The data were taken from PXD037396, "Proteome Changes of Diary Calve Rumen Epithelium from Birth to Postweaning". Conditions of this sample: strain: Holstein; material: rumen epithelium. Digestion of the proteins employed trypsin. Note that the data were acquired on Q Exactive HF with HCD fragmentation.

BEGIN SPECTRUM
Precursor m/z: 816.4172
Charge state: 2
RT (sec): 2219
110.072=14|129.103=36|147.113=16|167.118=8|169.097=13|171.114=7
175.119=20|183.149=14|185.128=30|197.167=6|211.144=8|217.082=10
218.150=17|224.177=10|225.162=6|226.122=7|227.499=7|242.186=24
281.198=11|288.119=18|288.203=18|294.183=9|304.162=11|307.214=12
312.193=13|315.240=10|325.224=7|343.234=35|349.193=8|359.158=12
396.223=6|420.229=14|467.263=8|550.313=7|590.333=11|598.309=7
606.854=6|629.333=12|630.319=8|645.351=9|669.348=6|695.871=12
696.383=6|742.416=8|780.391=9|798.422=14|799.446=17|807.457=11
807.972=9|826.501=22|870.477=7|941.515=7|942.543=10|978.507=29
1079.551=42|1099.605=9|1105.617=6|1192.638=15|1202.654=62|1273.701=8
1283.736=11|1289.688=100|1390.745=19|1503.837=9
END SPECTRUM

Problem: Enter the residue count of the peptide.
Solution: The peptide is 16 residues long.

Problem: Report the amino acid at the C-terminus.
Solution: R, that is, arginine.

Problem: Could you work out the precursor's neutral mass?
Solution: Using (m/z − 1.00728) × 2, the mass is 1630.820 Da.

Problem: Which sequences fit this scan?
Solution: SEAAAPYTVLAQSAPR (0.90)

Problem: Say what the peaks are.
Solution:
* 175.12 = y1
* 217.08 = b2
* 288.12 = b3
* 359.16 = b4
* 629.33 = y6
* 742.42 = y7
* 942.54 = y9
* 1105.62 = y10
* 1202.65 = y11
* 1273.70 = y12
Another precursor seems to contribute: KLTPITYPQGLAMAK [z=2] - y1 147.11, y2 218.15, b2 242.19, b3 343.23, y3 349.19, y4 420.23, y6 590.33, y9 978.51, y10 1079.55, y11 1192.64, b12 1283.74, y12 1289.69, y13 1390.75